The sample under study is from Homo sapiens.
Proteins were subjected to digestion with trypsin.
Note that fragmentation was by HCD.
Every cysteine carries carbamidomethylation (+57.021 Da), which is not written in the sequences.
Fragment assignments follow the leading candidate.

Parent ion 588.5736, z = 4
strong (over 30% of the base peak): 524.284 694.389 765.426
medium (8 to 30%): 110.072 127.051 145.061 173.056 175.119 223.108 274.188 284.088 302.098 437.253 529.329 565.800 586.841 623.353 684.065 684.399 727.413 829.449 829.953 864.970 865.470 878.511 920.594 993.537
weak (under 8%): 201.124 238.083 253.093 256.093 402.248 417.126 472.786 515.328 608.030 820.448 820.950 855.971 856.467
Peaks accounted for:
175.119	y1 +R
274.188	y2 +V
437.253	y3 +Y
524.284	y4 +S
623.353	y5 +V
694.389	y6 +A
765.426	y7 +A
878.511	y8 +I
993.537	y9 +D
565.800	y10^2+ +H
608.030	y16^3+
684.065	y18^3+ +DI
173.056	b2 +DG
302.098	b3 +E
417.126	b4 +D
829.449	b15^2+
864.970	b16^2+ +A
284.088	b3-H2O
820.448	b15-H2O^2+
855.971	b16-H2O^2+
145.061	a2
253.093	int HD
110.072	imm. H
684.399	y18^3+ iso1
820.950	b15-H2O^2+ iso1
829.953	b15^2+ iso1
856.467	b16-H2O^2+ iso1
865.470	b16^2+ iso1
Sequences that fit:
- DGEDIILRVPIHDIAAVSYVR (prob. 99%)
Modified residues: none
Elemental formula: C105H171N29O32
Calculated mass: 2350.2645 Da
Share of listed intensity explained: 84%
Protein: Cerebral cavernous malformations 2 protein (CCM2, Q9BSQ5)
Protein positions: 126-146
Taxon: Homo sapiens
Neutral mass: 2350.265 Da
Stretches of unproven order: D1-G2, I6-I11